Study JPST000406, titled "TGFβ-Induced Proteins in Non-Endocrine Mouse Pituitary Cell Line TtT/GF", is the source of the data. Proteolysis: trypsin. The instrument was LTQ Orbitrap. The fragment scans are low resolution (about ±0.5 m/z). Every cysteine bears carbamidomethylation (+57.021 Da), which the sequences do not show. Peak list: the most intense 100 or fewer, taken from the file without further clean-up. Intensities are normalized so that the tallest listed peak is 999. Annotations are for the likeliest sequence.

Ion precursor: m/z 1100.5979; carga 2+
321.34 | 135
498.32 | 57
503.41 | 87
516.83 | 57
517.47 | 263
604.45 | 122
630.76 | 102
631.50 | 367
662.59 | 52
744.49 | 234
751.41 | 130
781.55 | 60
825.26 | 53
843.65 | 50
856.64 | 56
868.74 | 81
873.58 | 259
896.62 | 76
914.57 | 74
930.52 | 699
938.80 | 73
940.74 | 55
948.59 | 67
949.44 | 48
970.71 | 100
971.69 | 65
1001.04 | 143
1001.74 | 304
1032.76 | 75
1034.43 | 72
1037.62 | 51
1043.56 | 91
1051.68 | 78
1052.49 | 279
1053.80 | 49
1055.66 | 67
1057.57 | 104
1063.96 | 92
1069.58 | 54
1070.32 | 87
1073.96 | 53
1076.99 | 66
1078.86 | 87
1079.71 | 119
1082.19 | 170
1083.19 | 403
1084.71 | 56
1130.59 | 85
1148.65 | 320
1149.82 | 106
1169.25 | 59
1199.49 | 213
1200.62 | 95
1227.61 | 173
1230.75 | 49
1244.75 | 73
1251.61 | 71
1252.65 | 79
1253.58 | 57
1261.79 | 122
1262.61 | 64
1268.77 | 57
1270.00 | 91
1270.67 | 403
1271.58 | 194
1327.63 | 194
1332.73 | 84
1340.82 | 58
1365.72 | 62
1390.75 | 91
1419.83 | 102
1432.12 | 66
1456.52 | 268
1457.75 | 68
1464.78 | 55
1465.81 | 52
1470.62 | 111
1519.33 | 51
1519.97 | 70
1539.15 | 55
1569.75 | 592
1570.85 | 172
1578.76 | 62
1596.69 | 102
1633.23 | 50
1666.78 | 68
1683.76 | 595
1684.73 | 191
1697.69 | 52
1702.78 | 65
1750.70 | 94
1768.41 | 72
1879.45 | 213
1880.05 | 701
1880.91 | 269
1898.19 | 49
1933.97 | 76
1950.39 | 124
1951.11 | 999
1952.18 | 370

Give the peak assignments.
m/z 321.34: y3
m/z 517.47: y5
m/z 744.49: y7
m/z 873.58: y8
m/z 930.52: y9
m/z 1001.74: y10
m/z 1148.65: y11
m/z 1261.79: y12
m/z 1332.73: y13
m/z 1419.83: y14
m/z 781.55: b8
m/z 1052.49: b11
m/z 1199.49: b12
m/z 1270.67: b13
m/z 1327.63: b14
m/z 1456.52: b15
m/z 1569.75: b16
m/z 1683.76: b17
m/z 1880.05: b19
m/z 1951.11: b20
m/z 856.64: y8-NH3
m/z 1130.59: y11-H2O
m/z 1244.75: y12-NH3
m/z 1034.43: b11-H2O
m/z 1252.65: b13-H2O
m/z 1666.78: b17-NH3
m/z 1933.97: b20-NH3
m/z 631.50: y6 or y12²⁺
m/z 1149.82: y11 isotope
m/z 1200.62: b12 isotope
m/z 1253.58: b13-H2O isotope
m/z 1262.61: y12 isotope
m/z 1271.58: b13 isotope
m/z 1570.85: b16 isotope
m/z 1684.73: b17 isotope
m/z 1880.91: b19 isotope
m/z 1952.18: b20 isotope

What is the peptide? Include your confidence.
GVPVAEEVSALFAGELNPVAPK(+6)
Match confidence: high, 99%

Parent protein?
AP-3 complex subunit delta-1 (Ap3d1, O54774), residues 589 to 610.